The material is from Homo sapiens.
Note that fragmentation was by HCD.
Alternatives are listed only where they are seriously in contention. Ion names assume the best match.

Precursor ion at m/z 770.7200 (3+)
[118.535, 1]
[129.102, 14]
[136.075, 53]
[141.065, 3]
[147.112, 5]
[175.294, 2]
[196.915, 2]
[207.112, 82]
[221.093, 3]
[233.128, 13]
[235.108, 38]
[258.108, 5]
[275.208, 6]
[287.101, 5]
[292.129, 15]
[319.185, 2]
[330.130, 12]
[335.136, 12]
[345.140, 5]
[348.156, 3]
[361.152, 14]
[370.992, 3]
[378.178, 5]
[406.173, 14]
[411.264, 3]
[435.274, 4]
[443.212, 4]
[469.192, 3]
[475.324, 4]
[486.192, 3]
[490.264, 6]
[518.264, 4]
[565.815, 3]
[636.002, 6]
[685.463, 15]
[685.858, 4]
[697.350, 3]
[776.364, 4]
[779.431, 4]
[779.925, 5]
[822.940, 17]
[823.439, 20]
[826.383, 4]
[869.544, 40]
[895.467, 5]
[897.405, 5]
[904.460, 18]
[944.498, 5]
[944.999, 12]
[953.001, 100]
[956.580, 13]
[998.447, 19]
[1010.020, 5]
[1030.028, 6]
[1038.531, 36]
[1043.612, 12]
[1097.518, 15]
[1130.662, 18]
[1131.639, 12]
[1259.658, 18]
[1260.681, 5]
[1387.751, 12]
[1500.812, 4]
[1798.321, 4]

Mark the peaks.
{"y1 +K": 147.112, "y2 +K": 275.208, "y4 +SI": 475.324, "y6 +PL": 685.463, "y8 +PS": 869.544, "y8^2+": 435.274, "y9 +S": 956.580, "y10 +S": 1043.612, "y11 +S": 1130.662, "y11^2+": 565.815, "y13 +QE": 1387.751, "y14 +I": 1500.812, "y15^2+ +G": 779.431, "y16^2+ +S": 822.940, "y17^2+ +Y": 904.460, "y18^2+ +P": 953.001, "y19^2+ +N": 1010.020, "y20^2+ +G": 1038.531, "b2 +AY": 235.108, "b3 +G": 292.129, "b4 +N": 406.173, "y1-18": 129.102, "y13-17^2+": 685.858, "y17-18^2+": 895.467, "y18-17^2+": 944.498, "y20-17^2+": 1030.028, "b5-17": 486.192, "a2": 207.112, "a4": 378.178, "int(YG)": 221.093, "int(QE)": 258.108, "int(YGN)": 335.136, "int(QES)": 345.140, "int(PYS)": 348.156, "int(PYSGI)": 518.264, "imm Y": 136.075, "y15^2+ M+1": 779.925, "y16^2+ M+1": 823.439}

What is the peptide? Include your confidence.
AYGNPYSGIQESSSPSPLSIKK (prob. 0.90)

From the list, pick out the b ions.
b2, b3 and b4.

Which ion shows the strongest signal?
mz=953.001; ion=y18^2+; description=the last 18 residues (PYSGIQESSSPSPLSIKK), charge 2+